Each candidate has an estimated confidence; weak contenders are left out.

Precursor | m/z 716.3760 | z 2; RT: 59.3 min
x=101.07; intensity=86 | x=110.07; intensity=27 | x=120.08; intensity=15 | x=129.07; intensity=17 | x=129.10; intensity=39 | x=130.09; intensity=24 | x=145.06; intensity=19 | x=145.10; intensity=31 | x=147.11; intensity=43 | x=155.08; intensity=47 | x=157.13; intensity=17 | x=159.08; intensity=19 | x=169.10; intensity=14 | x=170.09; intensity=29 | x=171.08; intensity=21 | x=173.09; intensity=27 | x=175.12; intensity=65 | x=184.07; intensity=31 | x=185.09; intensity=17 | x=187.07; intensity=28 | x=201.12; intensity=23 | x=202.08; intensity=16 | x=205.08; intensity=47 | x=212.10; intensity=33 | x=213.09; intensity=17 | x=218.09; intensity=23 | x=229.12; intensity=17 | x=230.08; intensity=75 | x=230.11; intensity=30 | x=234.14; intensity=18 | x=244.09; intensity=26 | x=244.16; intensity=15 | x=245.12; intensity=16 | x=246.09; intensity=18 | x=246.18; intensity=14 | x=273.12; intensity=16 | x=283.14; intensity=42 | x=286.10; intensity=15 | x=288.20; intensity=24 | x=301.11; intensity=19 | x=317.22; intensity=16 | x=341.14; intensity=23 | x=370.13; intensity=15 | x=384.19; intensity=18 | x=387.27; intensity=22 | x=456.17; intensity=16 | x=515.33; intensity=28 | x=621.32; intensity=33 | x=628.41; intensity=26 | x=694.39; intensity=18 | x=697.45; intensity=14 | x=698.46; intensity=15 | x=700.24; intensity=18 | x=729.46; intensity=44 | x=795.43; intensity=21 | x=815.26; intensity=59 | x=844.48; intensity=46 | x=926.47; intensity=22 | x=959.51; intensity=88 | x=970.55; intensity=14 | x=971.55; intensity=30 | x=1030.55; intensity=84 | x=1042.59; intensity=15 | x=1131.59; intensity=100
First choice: ATQTADDTLQVIR
P(correct): 99%
Theoretical neutral mass: 1430.7365 Da; Error: +0.6 ppm; Explained intensity: 43%; Cleavages seen: 11 of 12; Protein: Apolipoprotein A-IV-like (LOC115566727, A0A671WJF9); Position in protein: 43-55; Protein's organism: Sparus aurata
Assigned peaks: 1131.59: y10 | 959.51: y8 | 101.07: immonium Q | 1030.55: y9 | 175.12: y1 | 155.08: b2-H2O | 844.48: y7 | 729.46: y6 | 283.14: b3-H2O | 621.32: y11-H2O++ | 145.10: a2 | 515.33: y4 | 173.09: b2 | 628.41: y5 | 288.20: y2 | 387.27: y3 | 384.19: b4-H2O
Looks chimeric with: GSGADAGDTPAVLAVK (2+), giving 145.06: b2 | 147.11: y1 | 202.08: b3 | 246.18: y2 | 273.12: b4 | 317.22: y3 | 697.45: y7 | 970.55: y10

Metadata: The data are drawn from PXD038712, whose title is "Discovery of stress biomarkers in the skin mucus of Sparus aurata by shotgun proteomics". organism=Sparus aurata. Recorded for this sample: material: skin mucus; treatment: hypoxia. Digestion was done with trypsin. Instrument of acquisition: Q Exactive.